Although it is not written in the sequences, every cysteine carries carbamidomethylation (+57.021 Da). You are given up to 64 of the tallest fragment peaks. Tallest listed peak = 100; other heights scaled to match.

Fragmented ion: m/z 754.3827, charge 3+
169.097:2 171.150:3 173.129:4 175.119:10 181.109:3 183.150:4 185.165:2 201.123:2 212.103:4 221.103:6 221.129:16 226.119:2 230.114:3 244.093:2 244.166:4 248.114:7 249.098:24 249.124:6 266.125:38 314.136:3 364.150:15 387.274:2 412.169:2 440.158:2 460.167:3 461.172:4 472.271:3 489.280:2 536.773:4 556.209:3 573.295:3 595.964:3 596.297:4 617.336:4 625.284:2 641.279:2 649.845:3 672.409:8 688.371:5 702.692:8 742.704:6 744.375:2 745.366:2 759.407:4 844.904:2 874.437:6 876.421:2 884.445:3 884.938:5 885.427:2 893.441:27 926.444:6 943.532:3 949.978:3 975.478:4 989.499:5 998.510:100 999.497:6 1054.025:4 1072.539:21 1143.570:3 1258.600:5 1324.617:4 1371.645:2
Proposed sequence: HQPIPSNVNESDRDGVELVR
Conf.: 99%
Modified residues: none; Chemical formula: C94H153N31O34; Matched intensity: 56%; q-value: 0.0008; Protein match: Transmembrane protein (CELE_T22E5.6, Q22684); Location: 223-242; Order taken from the database: H1-Q2, S6-N7, V8-E10, S11-D12, R13-D14, G15-E17, L18-V19
Marked peaks:
169.097 2 unassigned
171.150 3 unassigned
173.129 4 unassigned
175.119 10 y1
181.109 3 unassigned
183.150 4 unassigned
185.165 2 unassigned
201.123 2 unassigned
212.103 4 unassigned
221.103 6 unassigned
221.129 16 unassigned
226.119 2 internal QP
230.114 3 unassigned
244.093 2 internal NE
244.166 4 unassigned
248.114 7 b2-H2O
249.098 24 b2-NH3
249.124 6 unassigned
266.125 38 b2
314.136 3 unassigned
364.150 15 unassigned
387.274 2 y3
412.169 2 unassigned
440.158 2 unassigned
460.167 3 unassigned
461.172 4 unassigned
472.271 3 y8++
489.280 2 unassigned
536.773 4 unassigned
556.209 3 unassigned
573.295 3 y10++
595.964 3 unassigned
596.297 4 unassigned
617.336 4 unassigned
625.284 2 unassigned
641.279 2 unassigned
649.845 3 unassigned
672.409 8 y6
688.371 5 unassigned
702.692 8 unassigned
742.704 6 unassigned
744.375 2 y13++
745.366 2 unassigned
759.407 4 unassigned
844.904 2 y15++
874.437 6 unassigned
876.421 2 unassigned
884.445 3 y16-H2O++
884.938 5 y16-NH3++
885.427 2 unassigned
893.441 27 y16++
926.444 6 unassigned
943.532 3 y8
949.978 3 y17++
975.478 4 unassigned
989.499 5 y18-H2O++
998.510 100 y18++
999.497 6 unassigned
1054.025 4 y19-NH3++
1072.539 21 unassigned
1143.570 3 unassigned
1258.600 5 unassigned
1324.617 4 unassigned
1371.645 2 y12-NH3

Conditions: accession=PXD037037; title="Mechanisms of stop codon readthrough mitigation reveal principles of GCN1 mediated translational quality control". Species in the dataset: Caenorhabditis elegans and Homo sapiens. Enzymatic digestion was performed using trypsin. MS instrument: Q Exactive HF | fragmentation: HCD.